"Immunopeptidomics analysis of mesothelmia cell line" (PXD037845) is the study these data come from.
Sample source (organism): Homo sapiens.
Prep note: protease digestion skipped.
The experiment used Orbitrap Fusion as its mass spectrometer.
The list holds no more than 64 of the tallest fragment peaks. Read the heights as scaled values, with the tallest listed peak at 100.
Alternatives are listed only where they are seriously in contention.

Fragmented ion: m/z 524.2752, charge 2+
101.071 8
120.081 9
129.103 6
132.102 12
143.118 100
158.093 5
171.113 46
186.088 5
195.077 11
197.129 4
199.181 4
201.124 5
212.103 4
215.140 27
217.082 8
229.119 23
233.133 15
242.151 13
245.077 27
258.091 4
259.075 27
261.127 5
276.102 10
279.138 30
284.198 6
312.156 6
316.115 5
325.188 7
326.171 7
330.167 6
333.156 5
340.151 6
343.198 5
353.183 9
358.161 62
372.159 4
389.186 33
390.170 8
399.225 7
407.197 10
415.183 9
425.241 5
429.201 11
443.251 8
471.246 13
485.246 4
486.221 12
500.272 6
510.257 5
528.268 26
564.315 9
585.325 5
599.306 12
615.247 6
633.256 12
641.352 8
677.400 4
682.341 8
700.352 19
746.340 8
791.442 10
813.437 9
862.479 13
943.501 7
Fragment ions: y1 132.102; y2 279.138; y3 407.197; b2 171.113; b3 284.198; b4 399.225; b5 528.268; b6 641.352; y2-CH4SO 215.140; y2-H2O 261.127; y3-CH4SO 343.198; y3-H2O 389.186; y3-NH3 390.170; y5-CH4SO 585.325; y6-CH4SO 700.352; y6-H2O 746.340; y7-CH4SO 813.437; b5-H2O 510.257; a2 143.118; a5 500.272; int. IDE-H2O 340.151; int. IDE 358.161; int. IDEI 471.246; int. DEIQ 486.221; imm Q 101.071
Candidates, best first:
#1 AVIDEIQM[+15.9949]I (confidence 0.99)
PTMs: oxidation on M8 | Molecular formula: C45H78N10O16S | Monoisotopic mass: 1046.5318 Da | Error: +3.9 ppm | Explained intensity: 58% | Cleavages seen: 7 of 8 | Protein: ATP-dependent RNA helicase SUPV3L1, mitochondrial (SUPV3L1, Q8IYB8) | Position in protein: 288-296 | Taxon: Homo sapiens | Measured neutral mass: 1046.536 Da | Order taken from the database: A1-V2